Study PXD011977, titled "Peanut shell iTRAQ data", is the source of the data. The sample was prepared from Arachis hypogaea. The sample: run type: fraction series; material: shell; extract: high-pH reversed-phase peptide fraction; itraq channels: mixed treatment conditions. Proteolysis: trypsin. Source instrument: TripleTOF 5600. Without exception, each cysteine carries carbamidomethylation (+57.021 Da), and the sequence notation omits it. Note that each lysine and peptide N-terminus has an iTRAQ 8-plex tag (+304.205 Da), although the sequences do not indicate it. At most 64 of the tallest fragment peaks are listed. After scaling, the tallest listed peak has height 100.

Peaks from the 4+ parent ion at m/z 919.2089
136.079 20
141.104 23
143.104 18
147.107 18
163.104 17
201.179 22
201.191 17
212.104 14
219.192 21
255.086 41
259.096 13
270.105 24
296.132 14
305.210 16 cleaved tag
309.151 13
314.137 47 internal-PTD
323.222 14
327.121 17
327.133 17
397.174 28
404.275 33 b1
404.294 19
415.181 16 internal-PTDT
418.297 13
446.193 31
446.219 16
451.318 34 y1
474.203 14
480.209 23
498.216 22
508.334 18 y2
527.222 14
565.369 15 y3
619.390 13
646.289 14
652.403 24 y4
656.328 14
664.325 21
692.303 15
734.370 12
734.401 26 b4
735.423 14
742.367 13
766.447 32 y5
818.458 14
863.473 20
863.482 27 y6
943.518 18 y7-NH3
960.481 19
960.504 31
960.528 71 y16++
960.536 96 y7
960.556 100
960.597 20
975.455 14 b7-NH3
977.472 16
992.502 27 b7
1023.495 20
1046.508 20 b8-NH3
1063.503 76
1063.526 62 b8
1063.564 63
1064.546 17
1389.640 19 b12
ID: VSQN(deam)GSNAPGDGFAFFIAPTDTTIPPNSGGK
Certainty: fairly high, 85%
Alternative assignments: something unlisted, very low, 15%
Modified residues: deamidation on N4; Elemental formula: C149[13C]14H249N41[15N]2O53; Calculated monoisotopic mass: 3672.8521 Da; Order not fixed by the main ion series: S2-N4, G5-N7, P9-G12, F13-F15, F16-I24